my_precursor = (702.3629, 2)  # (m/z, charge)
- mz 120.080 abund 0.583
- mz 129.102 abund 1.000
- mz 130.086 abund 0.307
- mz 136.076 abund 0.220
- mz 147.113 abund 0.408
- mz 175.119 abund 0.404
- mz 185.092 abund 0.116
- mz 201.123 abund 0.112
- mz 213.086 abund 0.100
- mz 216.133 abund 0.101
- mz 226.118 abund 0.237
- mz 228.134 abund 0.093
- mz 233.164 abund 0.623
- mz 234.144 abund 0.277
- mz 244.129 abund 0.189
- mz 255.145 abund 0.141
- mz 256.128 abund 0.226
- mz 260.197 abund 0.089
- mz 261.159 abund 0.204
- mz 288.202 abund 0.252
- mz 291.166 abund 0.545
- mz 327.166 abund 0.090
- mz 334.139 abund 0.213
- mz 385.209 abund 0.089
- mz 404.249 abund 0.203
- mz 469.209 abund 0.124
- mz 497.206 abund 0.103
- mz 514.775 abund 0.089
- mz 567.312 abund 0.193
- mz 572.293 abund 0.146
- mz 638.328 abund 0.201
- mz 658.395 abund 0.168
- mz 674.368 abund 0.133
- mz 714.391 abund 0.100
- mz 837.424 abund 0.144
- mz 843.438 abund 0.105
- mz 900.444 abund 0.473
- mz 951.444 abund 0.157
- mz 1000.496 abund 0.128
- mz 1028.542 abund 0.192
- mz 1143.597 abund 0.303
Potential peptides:
#1 FLDKGEFYIGSK (very strong)
Molecular formula: C67H98N14O19
Monoisotopic mass: 1402.7133 Da
Precursor mass error: -1.4 ppm
Share of listed intensity explained: 68%
Stretches of unproven order: F1-L2
Matched peaks: 147.113 is y1 +K | 234.144 is y2 +S | 291.166 is y3 +G | 404.249 is y4 +I | 567.312 is y5 +Y | 714.391 is y6 +F | 843.438 is y7 +E | 900.444 is y8 +G | 1028.542 is y9 +K | 514.775 is y9++ | 572.293 is y10++ +D | 261.159 is b2 +FL | 837.424 is b7 | 1000.496 is b8 +Y | 129.102 is y1-H2O | 130.086 is y1-NH3 | 216.133 is y2-H2O | 233.164 is a2 | 244.129 is internal DK | 334.139 is internal GEF | 497.206 is internal GEFY | 120.080 is imm(F) | 136.076 is imm(Y)

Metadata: The biological material was derived from Homo sapiens. Conditions of this sample: clinical group: histologically normal; time: fetal; material: gut; extract: basic reversed-phase peptide fractionation; method: basic reversed-phase fractionation, LTQ Orbitrap Elite; fraction: 14. The peptide ions were fragmented by HCD.